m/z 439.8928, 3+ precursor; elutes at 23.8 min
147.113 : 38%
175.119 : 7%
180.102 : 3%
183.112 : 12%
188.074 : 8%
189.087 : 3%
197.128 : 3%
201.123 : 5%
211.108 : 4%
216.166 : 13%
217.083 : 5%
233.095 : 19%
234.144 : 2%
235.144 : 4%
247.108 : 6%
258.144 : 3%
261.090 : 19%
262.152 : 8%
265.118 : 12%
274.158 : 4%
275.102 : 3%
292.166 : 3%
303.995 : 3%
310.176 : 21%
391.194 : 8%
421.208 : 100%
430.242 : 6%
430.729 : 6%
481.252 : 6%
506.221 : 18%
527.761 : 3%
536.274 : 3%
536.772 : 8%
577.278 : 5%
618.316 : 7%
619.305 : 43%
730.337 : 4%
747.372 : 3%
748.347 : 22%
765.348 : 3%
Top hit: EVQTN[+0.9840]ELRAEK
Match probability: 0.50
Precursor neutral mass: 1316.657 Da
Peak labels: y1 = 147.113, a2 = 201.123, b2-H2O = 211.108, y2-H2O = 258.144, y7++ = 430.729, y8++ = 481.252, y9-H2O++ = 536.274, y9-NH3++ = 536.772, b10-H2O++ = 577.278

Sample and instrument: Source species: Bos taurus. Recorded for this sample: material: testes parenchyma. The digestion used trypsin. Run on Q Exactive, fragmented with HCD.